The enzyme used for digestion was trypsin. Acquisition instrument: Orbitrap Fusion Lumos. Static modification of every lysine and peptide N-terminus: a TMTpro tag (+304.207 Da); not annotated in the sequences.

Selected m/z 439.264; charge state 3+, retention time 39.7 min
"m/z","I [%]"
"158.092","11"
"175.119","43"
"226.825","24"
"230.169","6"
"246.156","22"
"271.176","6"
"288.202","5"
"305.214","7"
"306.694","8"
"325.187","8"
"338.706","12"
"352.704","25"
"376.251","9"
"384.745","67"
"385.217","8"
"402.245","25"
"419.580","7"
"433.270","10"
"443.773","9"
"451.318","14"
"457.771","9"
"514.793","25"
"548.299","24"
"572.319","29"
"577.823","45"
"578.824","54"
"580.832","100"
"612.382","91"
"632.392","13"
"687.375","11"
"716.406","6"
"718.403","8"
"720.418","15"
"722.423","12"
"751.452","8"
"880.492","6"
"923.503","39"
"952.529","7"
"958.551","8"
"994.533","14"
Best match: AGDRPINLR, 0.99
Elemental formula: C50[13C]7H99N17[15N]2O16
Bond coverage: 7 of 8
Observed mass: 1314.770 Da
Order taken from the database: P5-I6
Fragment matches:
158.092	y1-NH3
175.119	y1
271.176	y2-NH3
288.202	y2
305.214	cleaved tag
306.694	y5^2
325.187	internal PIN
352.704	b4^2
376.251	b1
384.745	y6^2
385.217	y3-NH3
402.245	y3
433.270	b2
457.771	b6^2
514.793	b7^2
548.299	b3
612.382	y5
687.375	b4-NH3
751.452	y6-NH3
923.503	y8-NH3